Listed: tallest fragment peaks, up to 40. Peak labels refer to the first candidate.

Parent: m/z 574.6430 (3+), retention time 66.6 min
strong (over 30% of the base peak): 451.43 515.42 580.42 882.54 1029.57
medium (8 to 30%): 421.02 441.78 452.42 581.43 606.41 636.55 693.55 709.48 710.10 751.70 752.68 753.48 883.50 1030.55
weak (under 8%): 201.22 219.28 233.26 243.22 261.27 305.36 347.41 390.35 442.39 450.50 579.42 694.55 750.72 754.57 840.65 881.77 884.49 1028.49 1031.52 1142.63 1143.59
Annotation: 451.43 [y1 +K[iTRAQ8plex]] | 580.42 [y2 +E] | 693.55 [y3 +L] | 347.41 [y3²⁺] | 840.65 [y4 +F] | 421.02 [y4²⁺] | 606.41 [b3 +[iTRAQ8plex]-GDE] | 882.54 [b5 +FE] | 441.78 [b5²⁺] | 1029.57 [b6 +F] | 515.42 [b6²⁺] | 1142.63 [b7 +L] | 636.55 [b8²⁺ +E] | 452.42 [y1 isotope] | 581.43 [y2 isotope] | 694.55 [y3 isotope] | 883.50 [b5 isotope] | 1030.55 [b6 isotope] | 1143.59 [b7 isotope]
Top candidate: [iTRAQ8plex]-GDEFEFLEK[iTRAQ8plex]
Confidence: high, 99%
Formula: C65[13C]14H120N16[15N]2O24
Calculated mass: 1720.9133 Da
Cleavages seen: 5 of 8
From protein: E3 ubiquitin/ISG15 ligase TRIM25 (Trim25, Q6P7B3)
Residues: 301-309
Measured neutral mass: 1720.907 Da
Residues the ladder does not order: G1-E3, F4-E5

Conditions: Source organism: Rattus rattus. Digestion protease: trypsin. Spectra were recorded on LTQ Orbitrap Velos using CID fragmentation. The fragment scans are low resolution (about ±0.5 m/z).